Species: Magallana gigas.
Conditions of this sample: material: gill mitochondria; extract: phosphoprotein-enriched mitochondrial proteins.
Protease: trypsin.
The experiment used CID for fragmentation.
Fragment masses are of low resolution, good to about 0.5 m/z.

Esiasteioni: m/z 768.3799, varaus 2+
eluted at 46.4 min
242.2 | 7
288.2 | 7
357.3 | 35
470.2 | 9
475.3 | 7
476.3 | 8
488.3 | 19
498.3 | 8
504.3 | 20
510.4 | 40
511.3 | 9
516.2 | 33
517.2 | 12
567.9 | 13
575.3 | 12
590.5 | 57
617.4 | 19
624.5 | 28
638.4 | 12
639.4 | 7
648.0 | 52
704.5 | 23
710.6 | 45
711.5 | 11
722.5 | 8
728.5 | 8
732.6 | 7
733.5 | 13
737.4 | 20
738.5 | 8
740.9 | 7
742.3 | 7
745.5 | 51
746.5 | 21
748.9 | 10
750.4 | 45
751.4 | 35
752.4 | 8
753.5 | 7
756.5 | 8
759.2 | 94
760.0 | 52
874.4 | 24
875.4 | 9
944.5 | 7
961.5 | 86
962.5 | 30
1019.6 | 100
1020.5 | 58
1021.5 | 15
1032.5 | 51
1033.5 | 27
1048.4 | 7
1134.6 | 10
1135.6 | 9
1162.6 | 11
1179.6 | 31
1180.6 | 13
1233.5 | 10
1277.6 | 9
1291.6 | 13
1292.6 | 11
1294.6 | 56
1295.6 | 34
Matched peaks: p-H2O(2+) at 759.2, y8 at 961.5, y10(2+) at 590.5, y11 at 1294.6, y11(2+) at 648.0, y6 at 745.5, y9 at 1032.5, b3 at 357.3, y11 iso1 at 1295.6, y10 at 1179.6, y8 iso1 at 962.5, y9 iso1 at 1033.5, y7 at 874.4, y12(2+) at 704.5, y6 iso1 at 746.5, b4 at 504.3, y4 at 488.3, y5 at 617.4, y10 iso1 at 1180.6, b5 at 575.3, b10 at 1162.6, b11 at 1233.5, y4-H2O at 470.2, y11-NH3 at 1277.6, y7 iso1 at 875.4, a4 at 476.3, y6-NH3 at 728.5, y8-NH3 at 944.5, b9 at 1048.4, b2 at 242.2
Matches:
* (cam)-AIDFASEQENAKR 35%
* another sequence or form 65%
Observed mass: 1534.745 Da